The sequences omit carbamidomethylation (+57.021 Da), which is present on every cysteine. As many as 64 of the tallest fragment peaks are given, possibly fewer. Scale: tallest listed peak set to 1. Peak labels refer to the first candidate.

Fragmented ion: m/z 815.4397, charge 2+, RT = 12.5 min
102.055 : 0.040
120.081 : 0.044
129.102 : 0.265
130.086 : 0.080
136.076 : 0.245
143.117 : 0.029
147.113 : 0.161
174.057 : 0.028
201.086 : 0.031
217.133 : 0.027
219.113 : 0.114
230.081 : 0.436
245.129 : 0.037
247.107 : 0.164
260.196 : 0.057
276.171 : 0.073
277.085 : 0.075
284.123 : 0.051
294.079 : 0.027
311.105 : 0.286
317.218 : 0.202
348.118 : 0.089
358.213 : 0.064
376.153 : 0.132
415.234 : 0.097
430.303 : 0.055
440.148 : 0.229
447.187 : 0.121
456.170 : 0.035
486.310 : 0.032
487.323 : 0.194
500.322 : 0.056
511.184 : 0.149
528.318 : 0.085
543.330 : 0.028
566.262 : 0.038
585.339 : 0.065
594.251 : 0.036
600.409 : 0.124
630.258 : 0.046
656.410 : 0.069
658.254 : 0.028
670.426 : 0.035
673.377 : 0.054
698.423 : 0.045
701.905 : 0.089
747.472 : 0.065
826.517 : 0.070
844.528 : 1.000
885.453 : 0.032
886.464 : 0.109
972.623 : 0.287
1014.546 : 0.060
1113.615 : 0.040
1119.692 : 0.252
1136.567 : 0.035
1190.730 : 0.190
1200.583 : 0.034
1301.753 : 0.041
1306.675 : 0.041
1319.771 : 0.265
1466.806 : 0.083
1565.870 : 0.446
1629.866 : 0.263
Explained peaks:
147.11,y(1)+
260.20,y(2)+
317.22,y(3)+
430.30,y(4)+
487.32,y(5)+
600.41,y(6)+
747.47,y(7)+
844.53,y(8)+
972.62,y(9)+
1119.69,y(10)+
1190.73,y(11)+
1319.77,y(12)+
1466.81,y(13)+
311.11,b(2)+
440.15,b(3)+
511.18,b(4)+
658.25,b(5)+
1200.58,b(10)+
129.10,y(1)-H2O+
130.09,y(1)-NH3+
1301.75,y(12)-H2O+
247.11,b(2)-CH4SO+
376.15,b(3)-CH4SO+
447.19,b(4)-CH4SO+
594.25,b(5)-CH4SO+
1306.68,b(12)-CH4SO+
630.26,a(5)+
1629.87,precursor+
201.09,int. EA
217.13,int. PF-CO
219.11,int. AF
245.13,int. PF
276.17,int. FK
277.09,int. M[+15.9949]E
358.21,int. PFL
415.23,int. PFLG
486.31,int. KPFL
528.32,int. PFLGI
585.34,int. PFLGIG
102.06,Imm-E
120.08,Imm-F
136.08,Imm-Y
Matches: {"YM[+15.9949]EAFKPFLGIGLK": "99%"}
Molecular formula: C79H120N16O19S
Precursor neutral mass: 1628.865 Da
Stretches of unproven order: none

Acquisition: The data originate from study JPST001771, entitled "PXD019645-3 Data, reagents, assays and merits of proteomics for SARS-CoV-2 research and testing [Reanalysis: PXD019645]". Experimental condition: material: cells. For digestion, trypsin was used. The mass spectrometer used for acquisition was Orbitrap Fusion Lumos.